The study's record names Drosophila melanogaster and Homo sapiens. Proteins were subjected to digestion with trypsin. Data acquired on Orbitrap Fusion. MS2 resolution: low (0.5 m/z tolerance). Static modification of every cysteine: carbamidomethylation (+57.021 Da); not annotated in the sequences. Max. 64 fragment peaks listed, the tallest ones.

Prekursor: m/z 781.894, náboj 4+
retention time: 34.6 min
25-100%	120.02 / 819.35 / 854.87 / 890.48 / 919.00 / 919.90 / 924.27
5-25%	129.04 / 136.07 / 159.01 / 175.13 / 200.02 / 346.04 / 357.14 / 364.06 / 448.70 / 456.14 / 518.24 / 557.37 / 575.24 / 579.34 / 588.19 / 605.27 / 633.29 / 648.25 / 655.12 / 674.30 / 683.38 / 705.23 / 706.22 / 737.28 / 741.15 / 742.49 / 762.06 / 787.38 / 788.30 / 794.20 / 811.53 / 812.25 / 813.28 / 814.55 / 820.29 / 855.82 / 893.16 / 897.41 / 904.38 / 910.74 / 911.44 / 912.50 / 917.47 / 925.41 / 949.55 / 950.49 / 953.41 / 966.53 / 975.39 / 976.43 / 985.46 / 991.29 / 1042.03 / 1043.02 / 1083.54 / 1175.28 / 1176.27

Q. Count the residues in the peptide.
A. It has 28 residues.

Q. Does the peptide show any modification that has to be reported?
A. None.

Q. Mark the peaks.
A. y1 +R = 175.13 | y5 = 575.24 | y6 +V = 674.30 | y7 +L = 787.38 | y11^2 = 648.25 | y13^2 +LN = 762.06 | y14^2 +D = 819.35 | y15^2 +A = 854.87 | y16^2 +A = 890.48 | y17^2 +G = 919.00 | y18^2 +L = 975.39 | y20^2 +TD = 1083.54 | b6^2 = 357.14 | b7 +V = 812.25 | imm F = 120.02

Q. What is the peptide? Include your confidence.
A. LHSNCTVFTDLGAADLNEELHLVAVVMR, probability 99%